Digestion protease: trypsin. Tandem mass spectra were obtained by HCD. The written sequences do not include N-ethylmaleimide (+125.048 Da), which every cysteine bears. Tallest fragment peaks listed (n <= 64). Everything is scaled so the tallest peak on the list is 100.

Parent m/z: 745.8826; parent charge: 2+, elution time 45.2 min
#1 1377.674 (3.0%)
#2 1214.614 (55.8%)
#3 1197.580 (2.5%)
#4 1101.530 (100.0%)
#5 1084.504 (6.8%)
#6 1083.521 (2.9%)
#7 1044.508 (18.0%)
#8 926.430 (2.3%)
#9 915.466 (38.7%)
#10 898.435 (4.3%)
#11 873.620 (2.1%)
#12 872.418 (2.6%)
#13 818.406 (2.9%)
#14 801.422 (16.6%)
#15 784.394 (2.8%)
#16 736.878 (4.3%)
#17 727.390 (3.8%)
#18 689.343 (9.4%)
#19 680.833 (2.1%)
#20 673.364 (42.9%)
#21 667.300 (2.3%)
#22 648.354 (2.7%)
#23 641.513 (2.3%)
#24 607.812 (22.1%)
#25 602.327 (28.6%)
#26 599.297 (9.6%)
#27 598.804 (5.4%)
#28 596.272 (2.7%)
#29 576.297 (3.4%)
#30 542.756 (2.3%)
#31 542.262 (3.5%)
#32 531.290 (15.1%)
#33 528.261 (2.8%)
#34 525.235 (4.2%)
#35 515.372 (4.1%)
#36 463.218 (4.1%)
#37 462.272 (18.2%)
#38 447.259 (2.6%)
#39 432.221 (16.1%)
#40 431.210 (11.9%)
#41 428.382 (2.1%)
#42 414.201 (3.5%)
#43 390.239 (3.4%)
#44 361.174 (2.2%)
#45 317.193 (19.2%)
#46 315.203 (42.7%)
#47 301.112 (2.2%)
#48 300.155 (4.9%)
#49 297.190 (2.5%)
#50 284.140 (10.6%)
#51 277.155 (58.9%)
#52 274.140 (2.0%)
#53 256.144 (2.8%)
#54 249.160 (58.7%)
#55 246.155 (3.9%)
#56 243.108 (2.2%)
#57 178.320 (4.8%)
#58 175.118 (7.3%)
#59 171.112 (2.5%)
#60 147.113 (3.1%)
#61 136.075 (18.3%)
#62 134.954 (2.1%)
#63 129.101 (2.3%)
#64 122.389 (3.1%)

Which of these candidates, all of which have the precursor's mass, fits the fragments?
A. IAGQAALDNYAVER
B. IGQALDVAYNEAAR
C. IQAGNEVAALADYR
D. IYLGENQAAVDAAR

Choice D (IYLGENQAAVDAAR).

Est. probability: 0.99
Peak labels: 175.118 [y_1 +R]; 246.155 [y_2 +A]; 317.193 [y_3 +A]; 432.221 [y_4 +D]; 531.290 [y_5 +V]; 602.327 [y_6 +A]; 673.364 [y_7 +A]; 801.422 [y_8 +Q]; 915.466 [y_9 +N]; 1044.508 [y_10 +E]; 1101.530 [y_11 +G]; 1214.614 [y_12 +L]; 607.812 [y_12 2+]; 1377.674 [y_13 +Y]; 689.343 [y_13 2+]; 277.155 [b_2 +IY]; 390.239 [b_3 +L]; 447.259 [b_4 +G]; 576.297 [b_5 +E]; 818.406 [b_7 +NQ]; 784.394 [y_8-NH3]; 898.435 [y_9-NH3]; 1083.521 [y_11-H2O]; 1084.504 [y_11-NH3]; 542.262 [y_11-H2O 2+]; 542.756 [y_11-NH3 2+]; 1197.580 [y_12-NH3]; 598.804 [y_12-H2O 2+]; 599.297 [y_12-NH3 2+]; 680.833 [y_13-NH3 2+]; 872.418 [b_8-NH3]; 249.160 [a_2]; 736.878 [prec-H2O 2+]; 171.112 [int LG]; 243.108 [int NQ]; 300.155 [int LGE]; 301.112 [int GEN]; 414.201 [int LGEN]; 463.218 [int YLGE]; 136.075 [immonium Y]